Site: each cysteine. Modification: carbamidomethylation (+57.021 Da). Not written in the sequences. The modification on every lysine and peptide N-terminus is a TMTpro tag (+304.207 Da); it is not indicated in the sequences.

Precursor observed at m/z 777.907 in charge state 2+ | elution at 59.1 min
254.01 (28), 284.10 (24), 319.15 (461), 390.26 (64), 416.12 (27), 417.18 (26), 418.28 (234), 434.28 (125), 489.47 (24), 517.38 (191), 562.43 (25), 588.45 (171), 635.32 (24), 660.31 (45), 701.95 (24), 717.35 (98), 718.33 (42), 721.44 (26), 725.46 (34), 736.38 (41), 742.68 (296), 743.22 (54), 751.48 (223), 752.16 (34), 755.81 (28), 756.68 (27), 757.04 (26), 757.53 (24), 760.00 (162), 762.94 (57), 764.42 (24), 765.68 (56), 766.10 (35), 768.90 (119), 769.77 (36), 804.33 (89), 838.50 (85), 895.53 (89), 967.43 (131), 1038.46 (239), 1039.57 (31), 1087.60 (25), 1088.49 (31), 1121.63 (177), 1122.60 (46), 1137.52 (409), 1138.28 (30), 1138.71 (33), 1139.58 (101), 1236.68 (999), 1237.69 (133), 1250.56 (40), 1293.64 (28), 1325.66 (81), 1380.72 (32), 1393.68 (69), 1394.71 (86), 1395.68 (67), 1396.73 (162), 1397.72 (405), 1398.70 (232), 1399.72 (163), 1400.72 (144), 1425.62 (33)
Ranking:
1. LVAYSGPEN[Deamidated]GSR [confident]
Mods: deamidation on N9
Molecular formula: C61[13C]7H108N16[15N]2O23
Monoisotopic mass: 1553.8010 Da
Bond coverage: 10 of 11
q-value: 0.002
Taxon: Streptomyces formicae
Residues the ladder does not order: P7-E8
Peaks accounted for: y3 = 319.15, a1 = 390.26, y4-H2O = 416.12, b1 = 418.28, y4 = 434.28, a2 = 489.47, b2 = 517.38, b3 = 588.45, y6 = 660.31, y7 = 717.35, y7 iso1 = 718.33, b4 = 751.48, precursor-H2O++ = 768.90, y8 = 804.33, b5 = 838.50, b6 = 895.53, y9 = 967.43, y10 = 1038.46, y10 iso1 = 1039.57, b8 = 1121.63, b8 iso1 = 1122.60, y11 = 1137.52, b9 = 1236.68, b9 iso1 = 1237.69, b10 = 1293.64, b11 = 1380.72

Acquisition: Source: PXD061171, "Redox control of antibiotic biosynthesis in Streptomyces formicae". The biological material was derived from Streptomyces formicae. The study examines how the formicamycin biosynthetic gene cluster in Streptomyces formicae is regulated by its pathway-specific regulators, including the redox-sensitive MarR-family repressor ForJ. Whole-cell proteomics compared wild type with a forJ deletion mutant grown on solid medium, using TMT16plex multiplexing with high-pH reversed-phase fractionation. Experimental condition: material: whole-cell biomass; medium: SFM agar; time: 5 days growth. Digestion of the proteins employed trypsin. Data were collected with CID fragmentation on Orbitrap Eclipse. MS2 resolution: low (0.5 m/z tolerance).